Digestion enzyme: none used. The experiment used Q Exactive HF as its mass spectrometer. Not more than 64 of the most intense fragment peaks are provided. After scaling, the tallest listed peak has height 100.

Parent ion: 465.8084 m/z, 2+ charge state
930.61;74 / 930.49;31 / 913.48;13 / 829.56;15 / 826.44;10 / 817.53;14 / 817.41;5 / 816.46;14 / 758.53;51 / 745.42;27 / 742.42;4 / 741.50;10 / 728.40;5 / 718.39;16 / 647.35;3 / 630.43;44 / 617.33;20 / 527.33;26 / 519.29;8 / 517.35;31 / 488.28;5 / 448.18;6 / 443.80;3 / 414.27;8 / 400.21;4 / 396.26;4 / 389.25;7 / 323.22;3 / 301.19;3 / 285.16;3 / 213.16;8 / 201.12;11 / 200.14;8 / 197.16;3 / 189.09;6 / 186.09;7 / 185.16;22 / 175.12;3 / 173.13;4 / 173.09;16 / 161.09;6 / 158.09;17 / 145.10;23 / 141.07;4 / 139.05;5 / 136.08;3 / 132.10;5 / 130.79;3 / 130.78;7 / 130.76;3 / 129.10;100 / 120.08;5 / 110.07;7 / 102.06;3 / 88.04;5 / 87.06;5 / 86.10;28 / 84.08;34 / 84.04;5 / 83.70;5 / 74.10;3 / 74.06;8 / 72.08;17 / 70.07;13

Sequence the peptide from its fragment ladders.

Since the precursor at m/z 465.8084 has charge 2+, its neutral mass is 929.602 Da.

Start at 19.018 (water plus a proton) and follow the y series from the C-terminus:
y1 132.10: +113.08 = L/I
y3 389.25: +257.15 = a gap that could be E + K, or R + T
y4 517.35: +128.10 = K
y5 630.43: +113.08 = L/I
y6 758.53: +128.10 = K
y7 829.56: +71.03 = A
From the last y ion up to MH+: 101.05 = T

b series from the N-terminal end, starting value H+ (1.007):
b2 173.09: +172.08 = a gap that could be A + T
b3 301.19: +128.10 = K
b4 414.27: +113.08 = L/I

Partial sequence: TAKLK<257.15>L. Any L could be I.

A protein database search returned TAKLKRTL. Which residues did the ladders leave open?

The gap of 257.15 is RT, calculated 257.149.
Calculated mass 929.602 Da; observed 929.602 Da.

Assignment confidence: 0.99
Annotated peaks: 74.06 = a1, 84.08 = immonium K-NH3, 86.10 = immonium L/I, 132.10 = y1, 145.10 = a2, 173.09 = b2, 301.19 = b3, 389.25 = y3, 396.26 = b4-H2O, 414.27 = b4, 517.35 = y4, 630.43 = y5, 741.50 = y6-NH3, 758.53 = y6, 829.56 = y7, 930.61 = prec